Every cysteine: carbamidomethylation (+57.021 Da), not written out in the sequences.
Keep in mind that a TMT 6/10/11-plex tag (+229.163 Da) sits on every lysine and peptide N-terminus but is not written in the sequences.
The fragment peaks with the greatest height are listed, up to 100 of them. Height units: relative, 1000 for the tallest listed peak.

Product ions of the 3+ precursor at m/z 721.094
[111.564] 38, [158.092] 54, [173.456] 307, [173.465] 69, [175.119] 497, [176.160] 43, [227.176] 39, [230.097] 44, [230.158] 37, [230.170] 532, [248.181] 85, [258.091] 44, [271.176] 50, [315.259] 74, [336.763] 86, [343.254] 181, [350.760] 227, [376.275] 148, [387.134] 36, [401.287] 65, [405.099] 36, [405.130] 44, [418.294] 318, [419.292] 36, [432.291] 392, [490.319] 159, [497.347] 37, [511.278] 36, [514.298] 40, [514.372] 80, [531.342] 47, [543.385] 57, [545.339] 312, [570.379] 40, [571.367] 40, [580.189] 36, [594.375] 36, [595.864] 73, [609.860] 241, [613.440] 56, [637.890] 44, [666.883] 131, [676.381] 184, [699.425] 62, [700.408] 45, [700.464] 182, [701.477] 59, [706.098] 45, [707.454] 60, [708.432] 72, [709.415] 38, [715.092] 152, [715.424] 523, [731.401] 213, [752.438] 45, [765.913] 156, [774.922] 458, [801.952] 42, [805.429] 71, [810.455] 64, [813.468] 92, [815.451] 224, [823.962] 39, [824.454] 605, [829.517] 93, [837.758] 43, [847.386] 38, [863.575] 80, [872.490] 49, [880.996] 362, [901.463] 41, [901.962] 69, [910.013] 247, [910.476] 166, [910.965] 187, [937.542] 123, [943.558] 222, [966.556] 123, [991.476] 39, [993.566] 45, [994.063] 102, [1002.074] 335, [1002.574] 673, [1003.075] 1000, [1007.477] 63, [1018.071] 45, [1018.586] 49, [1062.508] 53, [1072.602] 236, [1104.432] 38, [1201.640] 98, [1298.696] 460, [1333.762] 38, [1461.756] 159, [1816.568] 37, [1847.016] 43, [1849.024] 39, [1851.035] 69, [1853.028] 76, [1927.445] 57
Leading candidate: LKYPEENESVLLLR
Probability correct: 0.99
Alternatives: none found
Mods: only the fixed ones | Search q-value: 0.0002 | Taxon: Homo sapiens | Observed mass: 2160.260 Da
Labelled peaks:
158.09  y1-NH3
175.12  y1
227.18  internal LL
230.17  whole tag
271.18  y2-NH3
315.26  a1
343.25  b1
350.76  b2²⁺
401.29  y3
432.29  b3²⁺
497.35  y4-NH3
514.37  y4
545.34  b5²⁺
609.86  b6²⁺
613.44  y5
666.88  b7²⁺
715.09  p-H2O³⁺
715.42  p-NH3³⁺
731.40  b8²⁺
765.91  b9-H2O²⁺
774.92  b9²⁺
815.45  b10-H2O²⁺
824.45  b10²⁺
829.52  y7
863.58  b3
872.49  b11-NH3²⁺
881.00  b11²⁺
910.01  y13²⁺
937.54  b12²⁺
943.56  y8
1072.60  y9
1201.64  y10
1298.70  y11
1461.76  y12

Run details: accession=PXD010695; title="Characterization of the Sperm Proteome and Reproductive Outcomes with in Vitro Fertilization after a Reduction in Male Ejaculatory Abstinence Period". Taxon: Homo sapiens. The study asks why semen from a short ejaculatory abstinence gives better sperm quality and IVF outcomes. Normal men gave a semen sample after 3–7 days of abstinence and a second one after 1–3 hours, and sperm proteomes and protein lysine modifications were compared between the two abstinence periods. Proteins were digested with trypsin. The instrument in this experiment was Orbitrap Fusion; ions were fragmented by HCD.